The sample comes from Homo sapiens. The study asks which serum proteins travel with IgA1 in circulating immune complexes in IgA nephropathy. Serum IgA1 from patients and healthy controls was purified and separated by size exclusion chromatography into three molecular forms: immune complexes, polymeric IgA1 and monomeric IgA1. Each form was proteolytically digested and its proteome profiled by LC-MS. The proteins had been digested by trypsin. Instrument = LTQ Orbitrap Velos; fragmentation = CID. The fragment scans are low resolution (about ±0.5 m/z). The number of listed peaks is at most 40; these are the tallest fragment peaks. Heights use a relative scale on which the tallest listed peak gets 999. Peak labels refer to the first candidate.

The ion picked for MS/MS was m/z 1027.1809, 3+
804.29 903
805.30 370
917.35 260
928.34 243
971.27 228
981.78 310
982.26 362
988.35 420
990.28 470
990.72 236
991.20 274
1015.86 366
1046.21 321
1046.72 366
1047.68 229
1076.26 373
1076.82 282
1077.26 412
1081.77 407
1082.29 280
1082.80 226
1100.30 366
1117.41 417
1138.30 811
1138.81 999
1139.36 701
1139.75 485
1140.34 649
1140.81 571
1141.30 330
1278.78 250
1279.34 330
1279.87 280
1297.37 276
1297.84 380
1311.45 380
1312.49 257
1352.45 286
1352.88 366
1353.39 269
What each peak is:
* 804.29 = y7
* 917.35 = y8
* 988.35 = y9
* 1117.41 = y10
* 1311.45 = y12
* 990.28 = y18++
* 1076.26 = y20++
* 1140.81 = y21++
* 1297.84 = y23++
* 928.34 = b8
* 1100.30 = b10
* 982.26 = b18++
* 1046.72 = b19++
* 1081.77 = b20++
* 1138.81 = b21++
* 1279.34 = b24++
* 1352.88 = b25++
* 971.27 = y9-NH3
* 805.30 = y7 isotope
* 1312.49 = y12 isotope
Assignment: VAAEDWKKGDTFSCMVGHEALPLAFTQK, probability 0.90
Elemental formula: C138H211N35O41S2; Calculated mass: 3078.4943 Da; Explained intensity: 54%; Cleavages seen: 11 of 27; Protein: Immunoglobulin heavy constant alpha 1 (IGHA1, P01876); Organism: Homo sapiens; Order not shown by the fragments: V1-D5, W6-K7, G9-D10, T11-V16, G17-H18, P22-A24, T26-K28